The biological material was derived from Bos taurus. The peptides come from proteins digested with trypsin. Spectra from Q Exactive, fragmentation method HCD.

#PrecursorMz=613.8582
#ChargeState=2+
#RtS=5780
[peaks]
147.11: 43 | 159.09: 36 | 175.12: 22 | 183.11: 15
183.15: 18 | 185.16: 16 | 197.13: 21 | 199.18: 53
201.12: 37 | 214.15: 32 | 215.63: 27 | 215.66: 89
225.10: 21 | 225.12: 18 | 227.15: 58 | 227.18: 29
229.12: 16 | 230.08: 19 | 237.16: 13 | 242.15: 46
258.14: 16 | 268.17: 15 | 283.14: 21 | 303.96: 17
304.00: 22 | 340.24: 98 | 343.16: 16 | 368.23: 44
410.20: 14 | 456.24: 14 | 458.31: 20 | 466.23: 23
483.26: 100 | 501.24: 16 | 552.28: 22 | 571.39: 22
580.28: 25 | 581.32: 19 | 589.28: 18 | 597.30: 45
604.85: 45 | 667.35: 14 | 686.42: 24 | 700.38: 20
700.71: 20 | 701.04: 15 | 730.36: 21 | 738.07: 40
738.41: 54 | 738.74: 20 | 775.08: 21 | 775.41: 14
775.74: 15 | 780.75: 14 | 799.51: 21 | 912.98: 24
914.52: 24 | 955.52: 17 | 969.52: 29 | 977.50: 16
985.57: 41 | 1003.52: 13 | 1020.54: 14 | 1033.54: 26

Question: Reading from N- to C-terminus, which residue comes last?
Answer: It is arginine (R).

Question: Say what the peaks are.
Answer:
ion	m/z
y1	175.12
a2	214.15
b2-NH3	225.12
b2	242.15
b4-H2O	410.20
y4	458.31
y5	571.39
parent-H2O(2+)	604.85
y6	686.42
y7	799.51
y8	914.52
y9	985.57

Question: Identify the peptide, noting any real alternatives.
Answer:
* QLADLDLLGIR (confident, 99%)

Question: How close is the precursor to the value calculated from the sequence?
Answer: The computed m/z is 613.8588; the error is therefore -1.0 ppm.

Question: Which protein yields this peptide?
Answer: Uncharacterized protein CXorf49 homolog (A5PKC7), residues 109 to 119 (other genes whose proteins hold it: 2).

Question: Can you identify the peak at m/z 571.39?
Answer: The ion at m/z 571.39 is y5, corresponding to the last 5 residues (LLGIR), charge 1+.